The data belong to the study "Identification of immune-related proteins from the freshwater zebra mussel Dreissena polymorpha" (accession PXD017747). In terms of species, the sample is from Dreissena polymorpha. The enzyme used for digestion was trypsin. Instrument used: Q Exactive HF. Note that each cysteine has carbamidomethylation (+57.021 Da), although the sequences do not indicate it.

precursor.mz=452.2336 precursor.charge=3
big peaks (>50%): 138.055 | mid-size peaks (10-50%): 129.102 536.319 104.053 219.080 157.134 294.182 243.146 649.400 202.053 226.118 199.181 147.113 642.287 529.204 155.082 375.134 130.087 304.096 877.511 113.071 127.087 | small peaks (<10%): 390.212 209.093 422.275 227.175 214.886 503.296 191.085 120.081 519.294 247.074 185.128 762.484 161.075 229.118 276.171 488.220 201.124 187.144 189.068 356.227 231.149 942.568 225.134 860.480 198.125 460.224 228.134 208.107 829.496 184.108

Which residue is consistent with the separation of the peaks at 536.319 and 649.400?
The gap is 113.081, which matches leucine or isoleucine (L/I), residue mass 113.084.

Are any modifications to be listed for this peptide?
Yes. To be listed: oxidation on M2.

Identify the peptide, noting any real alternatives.
AM[Oxidation]AGMDLINKFK
Confidence in the match: confident

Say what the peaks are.
- y1, 147.11
- y2, 294.18
- y3, 422.28
- y4, 536.32
- y5, 649.40
- y6, 762.48
- y7, 877.51
- b2, 219.08
- y1-H2O, 129.10
- y1-NH3, 130.09
- y2-H2O, 276.17
- y4-NH3, 519.29
- y7-NH3, 860.48
- b2-CH4SO, 155.08
- b3-CH4SO, 226.12
- b6-CH4SO, 529.20
- b7-CH4SO, 642.29
- a2, 191.09
- int GMD, 304.10
- int INK, 356.23
- int AGMD, 375.13
- int NKF, 390.21
- int INKF, 503.30
- M immonium, 104.05
- F immonium, 120.08

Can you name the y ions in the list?
y1, y2, y3, y4, y5, y6 and y7.